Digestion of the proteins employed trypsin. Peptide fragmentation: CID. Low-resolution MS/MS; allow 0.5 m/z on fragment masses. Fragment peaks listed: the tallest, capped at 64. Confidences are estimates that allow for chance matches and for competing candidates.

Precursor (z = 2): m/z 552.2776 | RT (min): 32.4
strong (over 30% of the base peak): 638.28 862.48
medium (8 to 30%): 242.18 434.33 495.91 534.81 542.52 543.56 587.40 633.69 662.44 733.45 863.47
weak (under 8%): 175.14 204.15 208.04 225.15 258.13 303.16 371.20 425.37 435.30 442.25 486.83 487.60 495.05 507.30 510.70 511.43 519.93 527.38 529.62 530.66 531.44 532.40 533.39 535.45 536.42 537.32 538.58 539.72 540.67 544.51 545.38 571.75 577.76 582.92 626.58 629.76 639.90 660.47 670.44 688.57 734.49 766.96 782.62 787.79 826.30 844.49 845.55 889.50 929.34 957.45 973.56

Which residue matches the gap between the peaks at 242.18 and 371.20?
A difference of 129.02 is observed; it matches glutamate (E), residue mass 129.04.

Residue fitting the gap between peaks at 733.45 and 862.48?
The gap comes to 129.03. The residue that fits is glutamate (E), residue mass 129.04.

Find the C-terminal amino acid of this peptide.
R, arginine.

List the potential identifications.
* IQEALDMQR | high, 99%

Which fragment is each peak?
* 175.14 = y1
* 303.16 = y2
* 434.33 = y3
* 662.44 = y5
* 733.45 = y6
* 862.48 = y7
* 495.91 = y8++
* 242.18 = b2
* 371.20 = b3
* 442.25 = b4
* 670.44 = b6
* 929.34 = b8
* 844.49 = y7-H2O
* 486.83 = y8-H2O++
* 225.15 = b2-NH3
* 425.37 = b4-NH3
* 543.56 = parent-H2O++
* 435.30 = y3 iso1
* 734.49 = y6 iso1
* 845.55 = y7-H2O iso1
* 863.47 = y7 iso1